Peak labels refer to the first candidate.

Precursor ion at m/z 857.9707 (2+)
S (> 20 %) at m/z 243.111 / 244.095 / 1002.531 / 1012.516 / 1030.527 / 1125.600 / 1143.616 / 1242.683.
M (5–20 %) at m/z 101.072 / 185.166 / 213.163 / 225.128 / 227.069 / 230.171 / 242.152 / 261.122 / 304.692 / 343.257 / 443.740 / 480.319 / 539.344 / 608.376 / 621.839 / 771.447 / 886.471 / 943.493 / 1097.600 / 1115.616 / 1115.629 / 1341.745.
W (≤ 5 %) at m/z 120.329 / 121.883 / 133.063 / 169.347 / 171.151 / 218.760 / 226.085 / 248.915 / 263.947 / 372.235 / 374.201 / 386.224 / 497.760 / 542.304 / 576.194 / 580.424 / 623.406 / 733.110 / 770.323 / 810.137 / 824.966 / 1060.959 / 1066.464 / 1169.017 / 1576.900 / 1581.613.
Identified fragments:
* 101.072 = imm. Q
* 133.063 = y1
* 185.166 = IV-28 internal
* 213.163 = IV internal
* 230.171 = cleaved tag
* 242.152 = IQ internal
* 243.111 = y2-18
* 244.095 = y2-17
* 261.122 = y2
* 343.257 = b1
* 374.201 = y3
* 480.319 = b2
* 608.376 = b3
* 621.839 = b9^2+
* 771.447 = b4
* 886.471 = b5
* 943.493 = b6
* 1002.531 = a7
* 1012.516 = b7-18
* 1030.527 = b7
* 1115.616 = a8
* 1125.600 = b8-18
* 1143.616 = b8
* 1242.683 = b9
* 1341.745 = b10
Peptide matches:
  (+229.16)-LHQYDGSIVVIQN [0.99]
Modifications: a TMT 6/10/11-plex tag on the N-terminus; Elemental formula: C74[13C]4H124N19[15N]O23; Cleavages seen: 12 of 12; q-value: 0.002; Order taken from the database: none

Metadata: Species: Mus musculus. Sample conditions: material: brain myelin; mixed conditions: wild type and FA2H knockout at 6, 13 and 17 months. Digest: trypsin. Instrument | LTQ Orbitrap Velos. Processing: isotope clusters collapsed and converted to charge 1; other peaks left as measured.